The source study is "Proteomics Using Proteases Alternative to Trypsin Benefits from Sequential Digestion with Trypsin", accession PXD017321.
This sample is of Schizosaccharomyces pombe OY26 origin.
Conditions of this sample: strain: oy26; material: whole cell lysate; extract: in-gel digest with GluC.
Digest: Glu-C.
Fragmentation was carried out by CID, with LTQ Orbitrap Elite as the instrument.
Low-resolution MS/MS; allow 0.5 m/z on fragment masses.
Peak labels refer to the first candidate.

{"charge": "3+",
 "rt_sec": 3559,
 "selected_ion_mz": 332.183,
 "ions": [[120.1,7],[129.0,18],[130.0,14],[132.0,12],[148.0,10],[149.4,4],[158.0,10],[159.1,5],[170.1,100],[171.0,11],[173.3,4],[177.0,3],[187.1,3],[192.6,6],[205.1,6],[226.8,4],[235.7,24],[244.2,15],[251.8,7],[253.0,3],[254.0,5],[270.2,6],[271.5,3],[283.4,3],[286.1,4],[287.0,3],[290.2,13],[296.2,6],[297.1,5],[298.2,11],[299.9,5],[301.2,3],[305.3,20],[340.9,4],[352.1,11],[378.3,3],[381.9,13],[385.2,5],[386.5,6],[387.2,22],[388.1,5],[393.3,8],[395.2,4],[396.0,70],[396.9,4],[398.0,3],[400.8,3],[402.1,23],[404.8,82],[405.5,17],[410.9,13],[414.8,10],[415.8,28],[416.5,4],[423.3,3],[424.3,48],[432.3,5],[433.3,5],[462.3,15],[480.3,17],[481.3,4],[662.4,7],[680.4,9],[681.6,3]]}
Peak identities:
148.0 → y(1)
205.1 → y(2)
352.1 → y(3)
480.3 → y(4)
680.4 → y(6)
404.8 → y(7)^2+
158.0 → b(2)^2+
402.1 → b(3)
396.0 → b(6)^2+
424.3 → b(7)^2+
298.2 → b(2)-17
120.1 → immonium F
481.3 → y(4) iso1
681.6 → y(6) iso1
Best hit: WKSLKFGE 0.99
Chemical formula: C48H71N11O12 | Calculated mass: 993.5284 Da | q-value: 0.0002 | From protein: Branched-chain-amino-acid aminotransferase, mitochondrial (eca39, O14370) | Species: Schizosaccharomyces pombe | Order not fixed by the main ion series: none